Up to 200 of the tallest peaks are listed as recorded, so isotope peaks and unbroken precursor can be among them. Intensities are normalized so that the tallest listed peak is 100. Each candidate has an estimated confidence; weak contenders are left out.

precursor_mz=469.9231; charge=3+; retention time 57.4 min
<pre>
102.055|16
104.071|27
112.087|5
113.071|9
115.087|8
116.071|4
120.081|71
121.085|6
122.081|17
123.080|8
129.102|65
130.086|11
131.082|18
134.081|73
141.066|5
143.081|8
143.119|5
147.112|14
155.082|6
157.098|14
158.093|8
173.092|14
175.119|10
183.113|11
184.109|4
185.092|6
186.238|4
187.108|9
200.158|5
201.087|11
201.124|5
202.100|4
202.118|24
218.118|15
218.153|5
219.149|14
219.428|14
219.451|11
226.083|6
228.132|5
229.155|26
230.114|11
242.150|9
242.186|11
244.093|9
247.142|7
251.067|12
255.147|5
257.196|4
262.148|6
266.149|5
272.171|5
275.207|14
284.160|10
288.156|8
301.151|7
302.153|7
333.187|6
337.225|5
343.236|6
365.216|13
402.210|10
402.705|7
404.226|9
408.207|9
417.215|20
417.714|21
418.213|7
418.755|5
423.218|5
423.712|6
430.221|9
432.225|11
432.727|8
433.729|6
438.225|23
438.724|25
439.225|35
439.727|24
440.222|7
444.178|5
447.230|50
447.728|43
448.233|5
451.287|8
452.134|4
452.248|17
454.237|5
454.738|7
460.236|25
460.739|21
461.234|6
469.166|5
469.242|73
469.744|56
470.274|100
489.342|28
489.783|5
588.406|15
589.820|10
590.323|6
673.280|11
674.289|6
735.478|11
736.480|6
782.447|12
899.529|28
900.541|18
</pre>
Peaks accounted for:
147.112,y(1)
275.207,y(2)
489.342,y(4)
588.406,y(5)
735.478,y(6)
489.783,y(8)^2
589.820,y(10)^2
230.114,b(2)
301.151,b(3)
673.280,b(6)
129.102,y(1)-H2O
130.086,y(1)-NH3
257.196,y(2)-H2O
131.082,a(1)
202.118,a(2)
343.236,int. TLK
102.055,imm(E)
120.081,imm(F)
121.085,imm(F) 13C
590.323,y(10)^2 13C
674.289,b(6) 13C
736.480,y(6) 13C
Top hit: (+57.02)-TAAENEFVTLKK
Match confidence: outside chance

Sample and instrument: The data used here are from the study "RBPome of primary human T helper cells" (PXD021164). The sample derives from Homo sapiens. Conditions of this sample: material: CD4+ T helper cells (TH0 culture); treatment: no UV crosslinking; extract: oligo-dT RNA interactome capture eluate, RNase treated. Peptides were generated by digestion with trypsin. MS/MS on Q Exactive HF, fragmentation by HCD.